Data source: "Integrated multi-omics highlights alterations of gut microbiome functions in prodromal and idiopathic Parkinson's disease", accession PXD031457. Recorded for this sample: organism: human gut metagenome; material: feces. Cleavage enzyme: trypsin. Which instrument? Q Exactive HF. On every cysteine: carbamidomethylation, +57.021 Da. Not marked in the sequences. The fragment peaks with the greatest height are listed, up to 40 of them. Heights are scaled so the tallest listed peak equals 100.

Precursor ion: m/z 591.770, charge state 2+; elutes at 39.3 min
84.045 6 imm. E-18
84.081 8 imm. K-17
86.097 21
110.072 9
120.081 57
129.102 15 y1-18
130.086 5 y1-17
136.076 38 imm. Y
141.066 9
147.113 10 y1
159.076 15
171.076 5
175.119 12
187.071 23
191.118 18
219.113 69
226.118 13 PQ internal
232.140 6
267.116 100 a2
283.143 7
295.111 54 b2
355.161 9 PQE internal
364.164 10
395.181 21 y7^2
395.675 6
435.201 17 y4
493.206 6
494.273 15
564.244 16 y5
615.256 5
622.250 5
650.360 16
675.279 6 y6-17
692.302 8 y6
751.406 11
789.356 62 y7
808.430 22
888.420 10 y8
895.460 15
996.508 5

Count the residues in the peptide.
Length: 10 residues.

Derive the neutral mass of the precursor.
Using (m/z − 1.00728) × 2, the mass is 1181.525 Da.

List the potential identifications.
  YMVPQECGAK 0.99
Apparently also in the isolation window: GETSGTGVAFTR, charge 2, m/z 591.79; its peaks: y1 175.119, b2 187.071, y4 494.273, y6 650.360, y7 751.406, y8 808.430, y9 895.460, y10 996.508